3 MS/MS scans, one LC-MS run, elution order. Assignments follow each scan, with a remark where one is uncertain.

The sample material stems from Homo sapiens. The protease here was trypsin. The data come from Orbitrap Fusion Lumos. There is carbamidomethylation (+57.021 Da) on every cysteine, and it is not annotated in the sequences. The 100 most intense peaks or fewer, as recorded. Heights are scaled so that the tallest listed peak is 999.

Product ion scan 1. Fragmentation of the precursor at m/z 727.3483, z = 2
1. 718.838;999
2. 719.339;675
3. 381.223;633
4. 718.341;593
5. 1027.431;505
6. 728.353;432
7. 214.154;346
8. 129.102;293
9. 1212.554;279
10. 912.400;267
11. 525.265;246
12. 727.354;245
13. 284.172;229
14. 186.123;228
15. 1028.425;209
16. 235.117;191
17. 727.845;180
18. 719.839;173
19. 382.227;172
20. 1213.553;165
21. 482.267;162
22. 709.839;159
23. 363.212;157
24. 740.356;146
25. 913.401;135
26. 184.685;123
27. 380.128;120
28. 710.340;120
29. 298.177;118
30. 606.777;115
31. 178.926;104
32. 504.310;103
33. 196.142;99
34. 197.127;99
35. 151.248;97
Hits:
  QLGKN[Deamidated]GDEETPHK (0.85)
Peak identities:
m/z 129.102: y1-H2O
m/z 186.123: internal GK
m/z 214.154: a2
m/z 235.117: internal PH
m/z 284.172: y2
m/z 363.212: y3-H2O
m/z 381.223: y3
m/z 382.227: y3 13C
m/z 482.267: y4
m/z 525.265: b5-NH3
m/z 606.777: y11++
m/z 718.341: parent-H2O++
m/z 718.838: parent-NH3++
m/z 719.339: parent-NH3++ 13C
m/z 719.839: parent-NH3++ 13C2
m/z 740.356: y6
m/z 912.400: y8
m/z 913.401: y8 13C
m/z 1027.431: y9
m/z 1028.425: y9 13C
m/z 1212.554: y11
m/z 1213.553: y11 13C

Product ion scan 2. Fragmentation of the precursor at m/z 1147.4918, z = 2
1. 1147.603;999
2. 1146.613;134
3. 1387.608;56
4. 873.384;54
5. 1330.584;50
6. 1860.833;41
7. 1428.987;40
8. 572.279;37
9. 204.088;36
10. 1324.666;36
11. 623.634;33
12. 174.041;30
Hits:
  LCCPAGTFGPSCLPCPGGTER (0.60)
Peak identities:
m/z 873.384: y8
m/z 1330.584: y12
m/z 1387.608: y13
m/z 1860.833: y18

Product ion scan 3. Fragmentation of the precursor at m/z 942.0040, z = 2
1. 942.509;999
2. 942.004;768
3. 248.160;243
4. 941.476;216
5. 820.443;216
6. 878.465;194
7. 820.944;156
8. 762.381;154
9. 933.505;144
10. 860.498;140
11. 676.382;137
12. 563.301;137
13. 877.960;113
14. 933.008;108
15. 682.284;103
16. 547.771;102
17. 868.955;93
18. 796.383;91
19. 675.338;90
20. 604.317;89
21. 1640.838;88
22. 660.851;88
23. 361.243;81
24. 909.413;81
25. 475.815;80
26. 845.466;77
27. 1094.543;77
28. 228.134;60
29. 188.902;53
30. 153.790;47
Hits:
  KN[Deamidated]GGLGHMNIALLSDLTK (0.98)
Peak identities:
m/z 228.134: internal NI
m/z 248.160: y2
m/z 361.243: y3
m/z 547.771: b11++
m/z 563.301: y5
m/z 604.317: b12++
m/z 660.851: b13++
m/z 676.382: y6
m/z 796.383: b8
m/z 820.443: y16++
m/z 820.944: y16++ 13C
m/z 860.498: y8
m/z 868.955: b17++
m/z 877.960: y17++
m/z 878.465: y17++ 13C
m/z 933.008: parent-H2O++
m/z 933.505: parent-NH3++
m/z 942.004: parent++
m/z 942.509: parent++ 13C
m/z 1094.543: b11